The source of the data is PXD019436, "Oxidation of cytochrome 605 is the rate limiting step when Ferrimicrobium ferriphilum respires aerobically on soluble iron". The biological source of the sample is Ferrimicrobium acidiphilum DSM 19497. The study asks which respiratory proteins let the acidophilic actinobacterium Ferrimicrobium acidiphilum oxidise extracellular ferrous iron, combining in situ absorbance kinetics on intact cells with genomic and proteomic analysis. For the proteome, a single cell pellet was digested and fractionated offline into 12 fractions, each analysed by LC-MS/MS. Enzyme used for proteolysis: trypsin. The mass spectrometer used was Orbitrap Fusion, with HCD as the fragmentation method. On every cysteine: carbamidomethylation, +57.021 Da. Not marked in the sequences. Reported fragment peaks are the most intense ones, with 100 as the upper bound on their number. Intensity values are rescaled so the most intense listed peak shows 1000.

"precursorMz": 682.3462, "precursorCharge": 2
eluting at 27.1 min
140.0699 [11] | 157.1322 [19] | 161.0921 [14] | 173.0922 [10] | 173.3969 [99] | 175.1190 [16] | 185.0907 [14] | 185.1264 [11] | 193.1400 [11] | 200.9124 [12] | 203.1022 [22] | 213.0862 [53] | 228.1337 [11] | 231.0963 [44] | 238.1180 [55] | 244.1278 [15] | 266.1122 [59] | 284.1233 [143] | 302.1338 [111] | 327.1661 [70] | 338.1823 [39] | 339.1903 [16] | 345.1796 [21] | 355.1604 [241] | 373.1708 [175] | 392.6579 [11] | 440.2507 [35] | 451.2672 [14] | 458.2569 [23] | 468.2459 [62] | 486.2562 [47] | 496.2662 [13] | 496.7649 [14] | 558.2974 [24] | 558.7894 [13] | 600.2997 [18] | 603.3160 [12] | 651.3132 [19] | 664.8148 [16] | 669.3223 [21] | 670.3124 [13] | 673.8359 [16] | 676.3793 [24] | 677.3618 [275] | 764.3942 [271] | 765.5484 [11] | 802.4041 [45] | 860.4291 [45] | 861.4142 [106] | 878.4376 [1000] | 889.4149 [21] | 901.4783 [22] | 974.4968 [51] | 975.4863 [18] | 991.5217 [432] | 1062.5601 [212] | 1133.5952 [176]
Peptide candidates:
- ETAAINSPQ[Deamidated]IYR - 95%
Monoisotopic mass: 1362.6779 Da
Precursor error: -0.1 ppm
Explained intensity: 85%
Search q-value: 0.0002
Source protein: Acetate--CoA ligase (acsA2, A0A0D8FRT3)
Taxon: Ferrimicrobium acidiphilum
Observed mass: 1362.678 Da
Stretches of unproven order: E1-T2, P8-Q9
Identified fragments: 175.1190 -> y1, 338.1823 -> y2, 451.2672 -> y3, 677.3618 -> y5, 764.3942 -> y6, 878.4376 -> y7, 991.5217 -> y8, 496.2662 -> y8²⁺, 1062.5601 -> y9, 1133.5952 -> y10, 231.0963 -> b2, 302.1338 -> b3, 373.1708 -> b4, 486.2562 -> b5, 600.2997 -> b6, 860.4291 -> y7-H2O, 861.4142 -> y7-NH3, 974.4968 -> y8-NH3, 558.2974 -> y10-H2O²⁺, 558.7894 -> y10-NH3²⁺, 213.0862 -> b2-H2O, 284.1233 -> b3-H2O, 355.1604 -> b4-H2O, 468.2459 -> b5-H2O, 669.3223 -> b7-H2O, 203.1022 -> a2, 345.1796 -> a4, 673.8359 -> parent-NH3²⁺, 173.0922 -> int TA, 185.0907 -> int SP, 228.1337 -> int IN, 244.1278 -> int TAA, 496.7649 -> y8²⁺ M+1